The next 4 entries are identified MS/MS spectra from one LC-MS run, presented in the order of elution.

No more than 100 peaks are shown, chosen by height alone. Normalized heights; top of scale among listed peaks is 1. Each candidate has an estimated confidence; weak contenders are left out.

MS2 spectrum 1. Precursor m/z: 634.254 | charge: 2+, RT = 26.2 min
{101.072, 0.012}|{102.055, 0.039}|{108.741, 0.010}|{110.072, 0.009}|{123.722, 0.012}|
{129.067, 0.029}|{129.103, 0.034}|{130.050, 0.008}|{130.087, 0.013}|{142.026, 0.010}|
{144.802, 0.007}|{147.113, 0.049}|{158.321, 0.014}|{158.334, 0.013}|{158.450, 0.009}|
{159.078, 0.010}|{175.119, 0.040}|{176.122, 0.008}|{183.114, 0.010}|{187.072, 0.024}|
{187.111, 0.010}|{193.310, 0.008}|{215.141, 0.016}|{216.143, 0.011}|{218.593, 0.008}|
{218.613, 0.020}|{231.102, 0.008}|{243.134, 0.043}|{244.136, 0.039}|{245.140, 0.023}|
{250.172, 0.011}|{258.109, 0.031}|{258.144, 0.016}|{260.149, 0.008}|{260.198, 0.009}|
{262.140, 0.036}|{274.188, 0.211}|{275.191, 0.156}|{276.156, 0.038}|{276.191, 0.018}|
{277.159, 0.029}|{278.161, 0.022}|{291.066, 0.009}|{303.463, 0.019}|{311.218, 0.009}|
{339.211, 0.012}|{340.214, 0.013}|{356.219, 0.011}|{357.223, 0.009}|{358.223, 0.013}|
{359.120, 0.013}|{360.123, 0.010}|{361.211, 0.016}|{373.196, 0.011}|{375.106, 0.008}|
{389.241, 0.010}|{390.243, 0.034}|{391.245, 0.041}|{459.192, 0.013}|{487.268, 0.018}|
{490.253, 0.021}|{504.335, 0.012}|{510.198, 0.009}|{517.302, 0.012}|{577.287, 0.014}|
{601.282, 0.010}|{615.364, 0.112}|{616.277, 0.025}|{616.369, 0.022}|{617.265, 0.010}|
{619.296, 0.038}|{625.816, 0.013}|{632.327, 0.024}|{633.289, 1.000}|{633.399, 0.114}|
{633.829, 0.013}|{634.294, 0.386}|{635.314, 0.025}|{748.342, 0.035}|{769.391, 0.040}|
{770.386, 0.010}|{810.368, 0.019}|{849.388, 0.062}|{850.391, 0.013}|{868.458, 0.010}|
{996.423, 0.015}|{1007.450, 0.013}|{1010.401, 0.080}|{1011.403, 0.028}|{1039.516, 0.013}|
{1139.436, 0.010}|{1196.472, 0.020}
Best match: AGEC[+58.0055]TEEEVDK [90%]
Observed mass: 1266.493 Da
Marked peaks:
y1: 147.113
y2: 262.140
y3: 361.211
y4: 490.253
y5: 619.296
y6: 748.342
y7: 849.388
y8: 1010.401
y9: 1139.436
y10: 1196.472
b2: 129.067
b3: 258.109
y1-H2O: 129.103
y1-NH3: 130.087
y5-H2O: 601.282
a2: 101.072
immonium E: 102.055
y7 isotope: 850.391
y8 isotope: 1011.403

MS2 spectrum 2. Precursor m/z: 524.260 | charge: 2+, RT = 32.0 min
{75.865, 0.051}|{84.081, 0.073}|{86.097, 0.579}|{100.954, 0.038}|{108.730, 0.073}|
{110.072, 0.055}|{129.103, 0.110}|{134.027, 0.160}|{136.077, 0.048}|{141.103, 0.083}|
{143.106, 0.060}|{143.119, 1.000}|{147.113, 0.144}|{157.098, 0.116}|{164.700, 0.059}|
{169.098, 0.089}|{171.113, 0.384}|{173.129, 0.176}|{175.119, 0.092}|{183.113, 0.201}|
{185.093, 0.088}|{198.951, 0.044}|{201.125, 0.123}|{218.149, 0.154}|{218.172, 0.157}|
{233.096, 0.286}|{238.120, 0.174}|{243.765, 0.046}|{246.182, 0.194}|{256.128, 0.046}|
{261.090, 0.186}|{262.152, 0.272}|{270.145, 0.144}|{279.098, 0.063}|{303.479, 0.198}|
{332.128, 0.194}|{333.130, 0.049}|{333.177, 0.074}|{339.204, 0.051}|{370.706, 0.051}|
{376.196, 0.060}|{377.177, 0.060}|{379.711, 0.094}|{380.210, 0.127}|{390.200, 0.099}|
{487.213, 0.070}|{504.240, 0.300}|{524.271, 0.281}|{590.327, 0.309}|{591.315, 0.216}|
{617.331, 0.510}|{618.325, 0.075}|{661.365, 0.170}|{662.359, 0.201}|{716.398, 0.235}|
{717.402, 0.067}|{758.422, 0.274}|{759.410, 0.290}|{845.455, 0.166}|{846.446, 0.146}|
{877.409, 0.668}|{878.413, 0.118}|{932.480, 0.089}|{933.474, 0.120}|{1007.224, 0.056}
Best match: AVC[+58.0055]VINGDAK [90%]
Observed mass: 1046.505 Da
Marked peaks:
y1: 147.113
y2: 218.149
y3: 333.177
y4: 390.200
y5: 504.240
y6: 617.331
y7: 716.398
y8: 877.409
b2: 171.113
b3: 332.128
y1-H2O: 129.103
y2-NH3: 201.125
y5-NH3: 487.213
a2: 143.119
internal VC[+58.0055]-CO: 233.096
internal VC[+58.0055]: 261.090
immonium K-NH3: 84.081
immonium L/I: 86.097
b3 isotope: 333.130
y7 isotope: 717.402
y8 isotope: 878.413
Probable co-eluting peptide: LSSPATLNSR [z=2] - y1 175.119, y2 262.152, y3 376.196, y5 590.327, y6 661.365, y7 758.422, y8 845.455, y9 932.480

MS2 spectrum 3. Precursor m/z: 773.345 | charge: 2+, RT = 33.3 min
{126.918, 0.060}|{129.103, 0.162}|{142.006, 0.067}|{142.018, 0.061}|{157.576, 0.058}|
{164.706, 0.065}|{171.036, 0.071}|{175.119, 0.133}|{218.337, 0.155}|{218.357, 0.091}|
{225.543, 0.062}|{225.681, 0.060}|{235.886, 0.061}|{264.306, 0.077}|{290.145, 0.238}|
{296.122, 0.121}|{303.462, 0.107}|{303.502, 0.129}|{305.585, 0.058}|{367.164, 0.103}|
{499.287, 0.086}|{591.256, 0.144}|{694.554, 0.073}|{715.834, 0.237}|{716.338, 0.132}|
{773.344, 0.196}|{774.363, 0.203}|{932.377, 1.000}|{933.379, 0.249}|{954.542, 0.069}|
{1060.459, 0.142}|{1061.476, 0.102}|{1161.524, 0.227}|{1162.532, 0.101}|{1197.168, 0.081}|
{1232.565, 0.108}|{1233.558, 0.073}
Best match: DPTATKPEDWDDR [99%]
Modified residues: none; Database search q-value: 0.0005; Observed mass: 1544.675 Da
Marked peaks:
y1: 175.119
y2: 290.145
y4: 591.256
y7: 932.377
y8: 1060.459
y9: 1161.524
y10: 1232.565
y12++: 715.834
b3-H2O: 296.122
b4-H2O: 367.164
prec++: 773.344
internal PTATK: 499.287
y12++ isotope: 716.338
y7 isotope: 933.379
y9 isotope: 1162.532

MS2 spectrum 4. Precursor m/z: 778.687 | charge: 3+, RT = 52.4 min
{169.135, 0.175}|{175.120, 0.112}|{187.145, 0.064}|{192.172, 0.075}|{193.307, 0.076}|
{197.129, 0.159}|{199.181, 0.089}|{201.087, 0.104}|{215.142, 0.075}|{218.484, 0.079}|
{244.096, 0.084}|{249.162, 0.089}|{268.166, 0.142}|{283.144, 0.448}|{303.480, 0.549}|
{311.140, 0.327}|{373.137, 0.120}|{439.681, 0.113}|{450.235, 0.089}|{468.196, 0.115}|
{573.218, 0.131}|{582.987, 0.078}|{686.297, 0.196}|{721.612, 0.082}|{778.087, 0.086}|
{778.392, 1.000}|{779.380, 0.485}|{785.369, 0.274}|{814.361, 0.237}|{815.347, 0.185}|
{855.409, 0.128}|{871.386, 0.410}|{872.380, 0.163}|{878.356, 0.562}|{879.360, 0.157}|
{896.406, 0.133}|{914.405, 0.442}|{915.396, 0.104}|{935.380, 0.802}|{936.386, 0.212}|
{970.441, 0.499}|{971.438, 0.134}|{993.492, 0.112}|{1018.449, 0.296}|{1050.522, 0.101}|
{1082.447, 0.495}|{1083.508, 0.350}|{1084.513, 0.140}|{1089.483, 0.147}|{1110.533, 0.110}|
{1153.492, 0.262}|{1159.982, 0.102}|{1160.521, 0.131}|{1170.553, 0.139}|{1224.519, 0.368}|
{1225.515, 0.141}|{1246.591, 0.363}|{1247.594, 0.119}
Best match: AEDQELVEPVAAFGPM(ox)NDEEK [99%]
Modified residues: oxidation on M16; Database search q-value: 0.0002; Observed mass: 2333.039 Da
Marked peaks:
y7: 878.356
y7++: 439.681
y8: 935.380
y8++: 468.196
y9: 1082.447
y10: 1153.492
y11: 1224.519
b2: 201.087
b5: 573.218
b6: 686.297
b7: 785.369
b8: 914.405
b10: 1110.533
y7-CH4SO: 814.361
y8-CH4SO: 871.386
y9-CH4SO: 1018.449
y10-CH4SO: 1089.483
y11-CH4SO: 1160.521
b8-H2O: 896.406
internal PVA: 268.166
internal EDQ: 373.137
y7 isotope: 879.360
y8 isotope: 936.386
y11 isotope: 1225.515

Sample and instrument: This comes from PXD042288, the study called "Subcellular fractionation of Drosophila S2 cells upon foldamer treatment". organism=Drosophila melanogaster. The study examines how synthetic foldamers that mimic double-stranded DNA affect the chromatin-bound proteome, with a focus on interference with the origin recognition complex. Drosophila cells were grown with 10 µM foldamer or without foldamer for 48 h, then separated into subcellular fractions for proteomic comparison. Sample details: material: cultured cells; medium: Schneider's Drosophila medium; time: 48 h. Enzyme used for proteolysis: trypsin. The measurements used Q Exactive HF as the mass spectrometer and HCD for fragmentation.